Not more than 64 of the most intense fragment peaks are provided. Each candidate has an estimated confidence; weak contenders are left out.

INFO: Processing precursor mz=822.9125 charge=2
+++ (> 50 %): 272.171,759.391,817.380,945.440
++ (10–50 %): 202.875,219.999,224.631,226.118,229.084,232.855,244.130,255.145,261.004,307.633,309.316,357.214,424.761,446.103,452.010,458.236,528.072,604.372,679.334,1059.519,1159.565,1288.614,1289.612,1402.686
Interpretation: KDIETIQSSANGEPR [0.99]
PTMs: none
Precursor mass error: -0.6 ppm
Matched intensity: 57%
Bond coverage: 7 of 14
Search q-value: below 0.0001
Protein: Oxidoreductase, FAD-binding (CT1139, Q8KDB5)
Location: 36-50
Measured neutral mass: 1643.810 Da
Order not shown by the fragments: K1-D2, T5-I6, S8-N11, G12-E13, P14-R15
Fragment annotation: {"b2-H2O": 226.118, "b2": 244.130, "y2-NH3": 255.145, "y2": 272.171, "b3": 357.214, "y4": 458.236, "y8": 817.380, "y9": 945.440, "y11": 1159.565, "y12": 1288.614, "y12 iso1": 1289.612}

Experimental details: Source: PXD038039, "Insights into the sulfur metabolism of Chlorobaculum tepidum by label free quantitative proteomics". Species of origin: Chlorobaculum tepidum TLS. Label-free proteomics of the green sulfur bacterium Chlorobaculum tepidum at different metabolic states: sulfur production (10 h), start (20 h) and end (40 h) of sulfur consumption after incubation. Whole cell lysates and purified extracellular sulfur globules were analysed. Experimental condition: material: whole cell lysate; time: 20 hours post incubation. Protein cleavage by trypsin. Fragmented using HCD.